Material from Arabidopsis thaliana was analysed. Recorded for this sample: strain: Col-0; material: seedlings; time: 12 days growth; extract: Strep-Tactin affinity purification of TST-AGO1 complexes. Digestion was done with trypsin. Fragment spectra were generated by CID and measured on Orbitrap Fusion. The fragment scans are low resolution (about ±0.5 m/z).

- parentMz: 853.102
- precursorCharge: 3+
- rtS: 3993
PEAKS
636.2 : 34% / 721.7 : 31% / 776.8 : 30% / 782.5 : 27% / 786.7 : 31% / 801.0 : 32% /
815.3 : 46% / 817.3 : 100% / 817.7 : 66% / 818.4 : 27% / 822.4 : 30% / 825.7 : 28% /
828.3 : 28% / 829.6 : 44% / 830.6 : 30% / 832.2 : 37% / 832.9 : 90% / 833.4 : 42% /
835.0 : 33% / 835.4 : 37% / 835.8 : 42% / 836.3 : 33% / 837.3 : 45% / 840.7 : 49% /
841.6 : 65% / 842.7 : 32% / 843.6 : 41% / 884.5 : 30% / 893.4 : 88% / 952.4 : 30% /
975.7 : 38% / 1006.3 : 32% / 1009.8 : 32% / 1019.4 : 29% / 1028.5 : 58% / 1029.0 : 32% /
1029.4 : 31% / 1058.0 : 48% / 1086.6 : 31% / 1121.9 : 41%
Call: DAEADPSSALRPVEIIGTVSC[+57.0215]IEK
Probability correct: 0.90
Modified residues: carbamidomethylation on C21; Formula: C108H181N29O40S; Theoretical neutral mass: 2556.2741 Da
Ion assignments: [(832.9, "b(16) 2+"), (893.4, "y(8)"), (1028.5, "y(19) 2+"), (1121.9, "y(21) 2+"), (636.2, "y(5)"), (1006.3, "y(9)"), (801.0, "y(14) 2+"), (1019.4, "y(19)-H2O 2+")]